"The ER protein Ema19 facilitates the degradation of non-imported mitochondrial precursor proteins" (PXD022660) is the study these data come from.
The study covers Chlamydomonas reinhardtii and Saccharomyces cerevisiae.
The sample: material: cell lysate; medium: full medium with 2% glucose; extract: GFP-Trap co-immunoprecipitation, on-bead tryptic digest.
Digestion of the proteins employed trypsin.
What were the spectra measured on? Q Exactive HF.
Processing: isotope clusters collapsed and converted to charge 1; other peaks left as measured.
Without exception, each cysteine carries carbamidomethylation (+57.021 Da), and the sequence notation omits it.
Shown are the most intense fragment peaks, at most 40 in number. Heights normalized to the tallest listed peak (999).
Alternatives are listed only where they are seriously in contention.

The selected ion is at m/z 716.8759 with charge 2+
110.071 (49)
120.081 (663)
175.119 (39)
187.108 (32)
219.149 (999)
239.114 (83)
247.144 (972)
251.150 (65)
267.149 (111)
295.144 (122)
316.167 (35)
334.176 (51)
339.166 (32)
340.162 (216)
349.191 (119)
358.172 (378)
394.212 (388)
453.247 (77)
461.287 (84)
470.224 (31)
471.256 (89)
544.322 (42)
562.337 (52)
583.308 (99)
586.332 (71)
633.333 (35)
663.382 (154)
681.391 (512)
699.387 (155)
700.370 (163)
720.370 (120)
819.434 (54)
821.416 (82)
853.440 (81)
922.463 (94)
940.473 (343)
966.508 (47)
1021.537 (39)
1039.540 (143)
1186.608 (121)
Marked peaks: {"358.172": "y3 +HTT", "471.256": "y4 +L", "681.391": "y6 +PL", "853.440": "y8 +GD", "940.473": "y9 +S", "1039.540": "y10 +V", "1186.608": "y11 +F", "247.144": "b2 +VF", "394.212": "b3 +F", "340.162": "y3-H2O", "453.247": "y4-H2O", "663.382": "y6-H2O", "922.463": "y9-H2O", "1021.537": "y10-H2O", "219.149": "a2", "187.108": "int. VS", "239.114": "int. HT", "251.150": "int. LH", "267.149": "int. FF-CO", "295.144": "int. FF", "316.167": "int. FVS-H2O", "334.176": "int. FVS", "461.287": "int. PLLH", "562.337": "int. PLLHT", "110.071": "Imm-H", "120.081": "Imm-F"}
Call: VFFVSGDPLLHTT
Reliability: confident
Close rivals: nothing close
Modified residues: none
Formula: C68H101N15O19
Monoisotopic mass: 1431.7398 Da
Error: -1.8 ppm
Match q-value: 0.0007
Organism: Saccharomyces cerevisiae
Measured neutral mass: 1431.737 Da
Order not shown by the fragments: V1-F2, G6-D7, P8-L9, H11-T13